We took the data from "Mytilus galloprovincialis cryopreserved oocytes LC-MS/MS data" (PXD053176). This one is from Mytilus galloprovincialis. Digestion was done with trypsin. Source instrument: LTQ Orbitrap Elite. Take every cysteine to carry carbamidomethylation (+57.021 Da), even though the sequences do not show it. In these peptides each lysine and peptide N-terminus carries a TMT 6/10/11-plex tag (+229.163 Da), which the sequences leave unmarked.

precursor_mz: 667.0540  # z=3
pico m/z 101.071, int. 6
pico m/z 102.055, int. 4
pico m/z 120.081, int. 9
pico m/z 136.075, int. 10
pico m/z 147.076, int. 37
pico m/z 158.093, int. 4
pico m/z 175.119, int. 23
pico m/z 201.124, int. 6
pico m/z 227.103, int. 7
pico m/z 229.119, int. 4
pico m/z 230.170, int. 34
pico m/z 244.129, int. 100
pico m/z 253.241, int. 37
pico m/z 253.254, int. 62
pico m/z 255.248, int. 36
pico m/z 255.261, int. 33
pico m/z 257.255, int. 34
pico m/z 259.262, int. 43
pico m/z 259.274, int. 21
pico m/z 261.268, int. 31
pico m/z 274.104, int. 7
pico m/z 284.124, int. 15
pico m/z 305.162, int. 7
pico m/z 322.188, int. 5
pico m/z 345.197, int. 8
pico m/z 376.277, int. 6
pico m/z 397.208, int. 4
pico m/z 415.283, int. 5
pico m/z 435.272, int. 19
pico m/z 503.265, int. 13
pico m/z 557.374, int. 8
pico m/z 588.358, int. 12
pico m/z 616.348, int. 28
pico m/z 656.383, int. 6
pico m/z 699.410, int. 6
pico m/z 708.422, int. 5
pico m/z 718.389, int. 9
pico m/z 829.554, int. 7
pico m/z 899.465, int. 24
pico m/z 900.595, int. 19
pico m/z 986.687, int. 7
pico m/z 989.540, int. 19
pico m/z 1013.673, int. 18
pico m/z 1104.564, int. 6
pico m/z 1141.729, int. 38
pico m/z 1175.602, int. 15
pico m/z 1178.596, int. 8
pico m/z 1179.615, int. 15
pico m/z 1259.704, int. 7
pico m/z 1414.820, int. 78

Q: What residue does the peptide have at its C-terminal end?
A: Residue: glutamine (Q).

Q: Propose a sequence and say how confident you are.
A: KLEALQTGDLEVPQ [0.99]

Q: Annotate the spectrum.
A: 101.07 [Imm-Q] | 102.06 [Imm-E] | 147.08 [y1] | 227.10 [y2-NH3] | 230.17 [intact tag] | 244.13 [y2] | 274.10 [internal-TGD] | 415.28 [b3++] | 699.41 [b9-NH3++] | 829.55 [b3] | 900.60 [b4] | 1013.67 [b5] | 1141.73 [b6] | 1414.82 [b9]
Looks chimeric with: DTGLPADIFR (2+), giving 175.12 [y1] | 322.19 [y2] | 435.27 [y3] | 503.27 [b3] | 616.35 [b4] | 718.39 [y6] | 899.47 [b7] | 989.54 [y9]